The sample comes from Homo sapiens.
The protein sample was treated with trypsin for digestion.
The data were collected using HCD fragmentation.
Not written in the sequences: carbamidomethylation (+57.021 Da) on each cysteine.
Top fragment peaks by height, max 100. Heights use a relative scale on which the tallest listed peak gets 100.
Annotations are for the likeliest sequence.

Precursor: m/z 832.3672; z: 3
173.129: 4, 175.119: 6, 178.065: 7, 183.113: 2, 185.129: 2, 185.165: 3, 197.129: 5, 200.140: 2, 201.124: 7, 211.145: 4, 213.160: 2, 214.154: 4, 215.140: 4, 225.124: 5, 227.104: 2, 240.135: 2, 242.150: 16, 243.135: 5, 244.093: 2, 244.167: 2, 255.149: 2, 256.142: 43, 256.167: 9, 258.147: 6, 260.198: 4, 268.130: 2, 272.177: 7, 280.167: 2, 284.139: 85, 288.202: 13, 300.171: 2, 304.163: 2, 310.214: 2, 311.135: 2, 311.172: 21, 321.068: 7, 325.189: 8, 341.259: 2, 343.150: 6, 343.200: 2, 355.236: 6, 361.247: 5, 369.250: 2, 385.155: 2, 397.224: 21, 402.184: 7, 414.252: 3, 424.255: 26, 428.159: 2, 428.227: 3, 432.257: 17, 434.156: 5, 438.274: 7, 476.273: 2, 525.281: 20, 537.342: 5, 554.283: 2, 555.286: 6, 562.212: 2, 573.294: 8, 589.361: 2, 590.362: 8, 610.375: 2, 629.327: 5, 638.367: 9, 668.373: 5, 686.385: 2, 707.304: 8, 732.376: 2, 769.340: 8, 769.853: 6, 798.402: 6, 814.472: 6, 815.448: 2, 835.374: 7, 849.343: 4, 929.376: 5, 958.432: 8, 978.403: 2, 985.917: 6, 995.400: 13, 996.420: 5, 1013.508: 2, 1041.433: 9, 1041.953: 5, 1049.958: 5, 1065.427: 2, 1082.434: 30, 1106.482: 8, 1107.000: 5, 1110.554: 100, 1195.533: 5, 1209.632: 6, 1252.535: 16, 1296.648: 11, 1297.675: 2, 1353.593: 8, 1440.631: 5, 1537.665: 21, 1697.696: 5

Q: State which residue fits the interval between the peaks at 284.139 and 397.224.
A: That is a gap of 113.085, so it matches leucine or isoleucine (L/I) (residue mass 113.084).

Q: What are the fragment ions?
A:
  432.26 y3
  707.30 y5
  835.37 y6
  995.40 y7
  1082.43 y8
  1195.53 y9
  1252.54 y10
  1353.59 y11
  1440.63 y12
  1537.67 y13
  769.34 y13(2+)
  1697.70 y14
  849.34 y14(2+)
  929.38 y15(2+)
  985.92 y16(2+)
  1049.96 y17(2+)
  1106.48 y18(2+)
  284.14 b2
  397.22 b3
  525.28 b4
  638.37 b5
  798.40 b6
  958.43 b7
  258.15 y2-18
  414.25 y3-18
  1065.43 y8-17
  1041.43 y17-17(2+)
  256.14 a2
  610.38 a5
  173.13 internal LS-28
  183.11 internal LS-18
  201.12 internal LS
  214.15 internal LQ-28
  242.15 internal LQ
  272.18 internal WL-28
  300.17 internal WL
  321.07 internal CC
  355.24 internal LQL
  428.23 internal WLQ
  562.21 internal QLCC

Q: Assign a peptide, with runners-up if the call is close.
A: PWLQLCCPSTGLSCQCDREK [0.99]

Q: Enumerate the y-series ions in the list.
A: y3, y5, y6, y7, y8, y9, y10, y11, y12, y13, y14, y15, y16, y17 and y18.

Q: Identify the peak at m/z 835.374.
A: The ion at m/z 835.374 is y6, corresponding to the last 6 residues (QCDREK), charge 1+.

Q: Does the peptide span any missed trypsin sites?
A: The number of missed sites is 1: after R18.

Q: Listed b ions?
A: b2, b3, b4, b5, b6 and b7.